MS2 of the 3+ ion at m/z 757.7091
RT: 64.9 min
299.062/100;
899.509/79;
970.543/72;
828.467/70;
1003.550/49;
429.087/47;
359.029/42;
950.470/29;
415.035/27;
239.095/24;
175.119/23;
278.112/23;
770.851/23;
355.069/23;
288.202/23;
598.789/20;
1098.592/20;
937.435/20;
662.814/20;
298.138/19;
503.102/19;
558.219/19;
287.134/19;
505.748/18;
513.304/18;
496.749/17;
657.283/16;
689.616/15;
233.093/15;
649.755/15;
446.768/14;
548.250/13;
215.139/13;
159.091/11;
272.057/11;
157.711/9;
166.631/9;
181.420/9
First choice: YNPAEVDQQQQAAGQQQVIR
Probability correct: 0.90
Other possibilities: none in contention
Modified residues: none | Molecular formula: C95H151N31O34 | Theoretical neutral mass: 2270.1040 Da | Mass error: +0.7 ppm | Intensity explained: 36% | Bond coverage: 7 of 19 | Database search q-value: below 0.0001 | Measured neutral mass: 2270.105 Da | Order not shown by the fragments: Y1-N2, P3-Q10, G14-V18
Peak assignments:
| m/z | ion |
|---|---|
| 175.12 | y1 |
| 278.11 | b2 |
| 288.20 | y2 |
| 298.14 | int PAE |
| 558.22 | b5-NH3 |
| 657.28 | b6-NH3 |
| 828.47 | y7 |
| 899.51 | y8 |
| 970.54 | y9 |
| 1098.59 | y10 |

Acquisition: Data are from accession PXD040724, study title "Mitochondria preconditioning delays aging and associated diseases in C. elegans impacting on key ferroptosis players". Organism(s): Caenorhabditis elegans. Sample details: material: whole worms; extract: tryptic digest of worm lysate. Proteolysis was carried out with trypsin. What were the spectra measured on? Q Exactive.